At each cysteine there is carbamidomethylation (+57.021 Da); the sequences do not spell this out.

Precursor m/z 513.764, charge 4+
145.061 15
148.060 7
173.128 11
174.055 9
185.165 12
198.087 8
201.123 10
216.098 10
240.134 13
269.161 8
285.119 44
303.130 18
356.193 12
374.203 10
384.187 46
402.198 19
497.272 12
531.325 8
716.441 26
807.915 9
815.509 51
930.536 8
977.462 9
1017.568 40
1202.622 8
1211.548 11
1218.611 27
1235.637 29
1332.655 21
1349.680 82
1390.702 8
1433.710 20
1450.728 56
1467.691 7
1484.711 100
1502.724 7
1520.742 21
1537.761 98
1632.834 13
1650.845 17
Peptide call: SGGTVLSTNW[+31.9898]SDVGKRKVE [probable, 90%]
Formula: C86H142N26O32; Explained intensity: 77%; Bonds covered: 13 of 18; Order taken from the database: S1-G2, G3-T4, G14-K15, R16-V18
Ion assignments:
145.061 15 b2
148.060 7 y1
173.128 11 int(TV-CO)
174.055 9 ?
185.165 12 ?
198.087 8 int(TN-H2O)
201.123 10 int(TV)
216.098 10 int(TN)
240.134 13 ?
269.161 8 ?
285.119 44 b4-H2O
303.130 18 b4
356.193 12 ?
374.203 10 a5
384.187 46 b5-H2O
402.198 19 b5
497.272 12 b6-H2O
531.325 8 y4
716.441 26 y6
807.915 9 ?
815.509 51 y7
930.536 8 y8
977.462 9 ?
1017.568 40 y9
1202.622 8 ?
1211.548 11 ?
1218.611 27 y10-NH3
1235.637 29 y10
1332.655 21 y11-NH3
1349.680 82 y11
1390.702 8 ?
1433.710 20 y12-NH3
1450.728 56 y12
1467.691 7 ?
1484.711 100 ?
1502.724 7 ?
1520.742 21 y13-NH3
1537.761 98 y13
1632.834 13 y14-H2O
1650.845 17 y14

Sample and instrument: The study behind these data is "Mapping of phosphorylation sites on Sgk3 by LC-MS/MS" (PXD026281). In terms of species, the sample is from Homo sapiens. Conditions of this sample: strain: HEK 293T cells (expression host); material: purified recombinant Sgk3 protein; extract: GluC digest. Cleavage enzyme: Glu-C. The spectra were recorded on Q Exactive. Note that fragments of known charge are reported as if singly charged.